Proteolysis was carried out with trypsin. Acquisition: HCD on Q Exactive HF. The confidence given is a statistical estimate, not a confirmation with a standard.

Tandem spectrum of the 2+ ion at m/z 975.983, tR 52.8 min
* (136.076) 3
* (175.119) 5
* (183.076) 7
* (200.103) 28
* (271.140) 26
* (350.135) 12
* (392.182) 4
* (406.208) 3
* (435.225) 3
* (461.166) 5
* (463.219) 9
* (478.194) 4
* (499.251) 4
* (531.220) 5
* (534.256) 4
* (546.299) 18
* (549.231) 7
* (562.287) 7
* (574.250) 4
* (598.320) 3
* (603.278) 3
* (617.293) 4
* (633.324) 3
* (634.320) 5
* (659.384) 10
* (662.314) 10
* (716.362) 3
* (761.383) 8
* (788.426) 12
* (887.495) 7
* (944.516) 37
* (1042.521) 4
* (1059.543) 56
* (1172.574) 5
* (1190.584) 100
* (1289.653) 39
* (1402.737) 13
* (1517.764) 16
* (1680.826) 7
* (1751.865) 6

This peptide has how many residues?
Residues: 19.

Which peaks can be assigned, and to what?
175.119 -> y1+; 546.299 -> y6+; 659.384 -> y7+; 788.426 -> y8+; 887.495 -> y9+; 944.516 -> y10+; 1059.543 -> y11+; 1190.584 -> y12+; 1289.653 -> y13+; 1402.737 -> y14+; 1517.764 -> y15+; 1680.826 -> y16+; 1751.865 -> y17+; 200.103 -> b2+; 271.140 -> b3+; 549.231 -> b5+; 662.314 -> b6+; 761.383 -> b7+; 1042.521 -> y11-NH3+; 1172.574 -> y12-H2O+; 183.076 -> b2-NH3+; 531.220 -> b5-H2O+; 634.320 -> a6+; 350.135 -> internal AYD; 392.182 -> internal YDL; 463.219 -> internal AYDL; 478.194 -> internal QAYD; 136.076 -> imm Y

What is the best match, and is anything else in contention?
AQAYDLVMN(deam)GVEIGGGSLR 99%

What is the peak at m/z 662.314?
mz=662.314; ion=b6+; description=the first 6 residues (AQAYDL), charge 1+

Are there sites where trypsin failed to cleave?
None present.